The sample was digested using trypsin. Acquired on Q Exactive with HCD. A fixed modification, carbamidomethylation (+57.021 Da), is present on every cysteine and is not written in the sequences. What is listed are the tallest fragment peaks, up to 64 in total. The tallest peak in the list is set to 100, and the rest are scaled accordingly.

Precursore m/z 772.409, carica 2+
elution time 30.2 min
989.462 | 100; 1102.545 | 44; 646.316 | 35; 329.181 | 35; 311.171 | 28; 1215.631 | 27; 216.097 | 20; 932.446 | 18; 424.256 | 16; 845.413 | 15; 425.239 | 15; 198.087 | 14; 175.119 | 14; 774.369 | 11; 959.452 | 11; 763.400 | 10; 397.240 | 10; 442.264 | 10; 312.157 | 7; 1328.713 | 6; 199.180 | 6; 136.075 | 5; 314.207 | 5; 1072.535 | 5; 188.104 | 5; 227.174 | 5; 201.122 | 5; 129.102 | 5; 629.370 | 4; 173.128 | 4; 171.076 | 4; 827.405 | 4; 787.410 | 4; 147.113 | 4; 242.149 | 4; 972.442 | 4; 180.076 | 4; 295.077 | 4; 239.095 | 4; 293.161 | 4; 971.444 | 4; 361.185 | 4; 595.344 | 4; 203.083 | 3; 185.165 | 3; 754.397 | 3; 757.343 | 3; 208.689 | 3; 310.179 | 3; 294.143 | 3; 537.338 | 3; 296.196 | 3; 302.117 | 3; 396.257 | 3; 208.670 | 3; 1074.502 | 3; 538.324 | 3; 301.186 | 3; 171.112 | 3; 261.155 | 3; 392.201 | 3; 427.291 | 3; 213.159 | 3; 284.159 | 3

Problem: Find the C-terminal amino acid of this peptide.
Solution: Arginine, i.e. R.

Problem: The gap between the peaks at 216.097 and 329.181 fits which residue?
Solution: The gap is 113.084, which matches leucine or isoleucine (L/I), residue mass 113.084.

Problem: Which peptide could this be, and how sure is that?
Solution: QSILLGSAQPTSGER - 99%

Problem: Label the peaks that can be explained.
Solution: int LG at 171.112, int SI-CO at 173.128, y1 at 175.119, a2 at 188.104, b2-H2O at 198.087, int IL-CO at 199.180, int SI at 201.122, b2 at 216.097, int IL at 227.174, int SIL-H2O at 296.196, a3 at 301.186, b3-H2O at 311.171, b3-NH3 at 312.157, int SIL at 314.207, b3 at 329.181, y3 at 361.185, b4-H2O at 424.256, b4-NH3 at 425.239, int SILL at 427.291, b4 at 442.264, b5-H2O at 537.338, b5-NH3 at 538.324, b6-NH3 at 595.344, y6 at 646.316, y7-NH3 at 757.343, precursor-H2O 2+ at 763.400, y7 at 774.369, y8-H2O at 827.405, y8 at 845.413, y9 at 932.446, y10-H2O at 971.444, y10-NH3 at 972.442, y10 at 989.462, y11 at 1102.545, y12 at 1215.631, y13 at 1328.713

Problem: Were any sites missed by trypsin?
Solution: Zero.

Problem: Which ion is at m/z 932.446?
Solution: The identity of the m/z 932.446 peak is y9: the last 9 residues (SAQPTSGER), charge 1+.